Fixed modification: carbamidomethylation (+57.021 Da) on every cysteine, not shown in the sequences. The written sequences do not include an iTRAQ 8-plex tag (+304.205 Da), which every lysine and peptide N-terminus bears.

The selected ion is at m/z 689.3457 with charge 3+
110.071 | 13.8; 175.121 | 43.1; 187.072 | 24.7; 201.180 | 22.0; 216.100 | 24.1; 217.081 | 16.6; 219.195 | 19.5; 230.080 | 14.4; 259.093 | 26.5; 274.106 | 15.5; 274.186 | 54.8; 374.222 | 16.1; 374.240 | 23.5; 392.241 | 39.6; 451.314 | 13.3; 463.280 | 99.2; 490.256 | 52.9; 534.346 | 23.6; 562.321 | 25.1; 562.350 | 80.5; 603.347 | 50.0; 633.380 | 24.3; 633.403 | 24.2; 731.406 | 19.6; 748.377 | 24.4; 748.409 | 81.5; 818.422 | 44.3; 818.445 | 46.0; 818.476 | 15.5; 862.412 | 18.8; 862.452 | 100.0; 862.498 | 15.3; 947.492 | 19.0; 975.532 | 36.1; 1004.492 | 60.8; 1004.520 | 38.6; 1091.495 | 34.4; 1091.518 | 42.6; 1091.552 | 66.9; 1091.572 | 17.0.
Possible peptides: {"SAVADNLSGESQLSEVR": 0.99}
Modified residues: only the fixed ones | Chemical formula: C78[13C]7H144N25[15N]O33 | Mass error: -21.4 ppm | Explained intensity: 64% | Backbone bonds with an ion: 15 of 16 | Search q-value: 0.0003 | Order not fixed by the main ion series: S14-E15
Fragment assignments:
  175.12 y1+
  187.07 internal AD
  217.08 internal ES
  274.19 y2+
  392.24 b1+
  463.28 b2+
  490.26 y4+
  534.35 a3+
  562.35 b3+
  603.35 y5+
  633.38 b4+
  731.41 y6+
  748.41 b5+
  818.45 y7+
  862.45 b6+
  947.49 y8+
  975.53 b7+
  1004.49 y9+
  1091.52 y10+

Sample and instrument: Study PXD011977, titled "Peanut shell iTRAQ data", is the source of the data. In terms of species, the sample is from Arachis hypogaea. The sample: run type: fraction series; material: shell; extract: high-pH reversed-phase peptide fraction; itraq channels: mixed treatment conditions. The peptides result from digestion with trypsin. Spectra from TripleTOF 5600.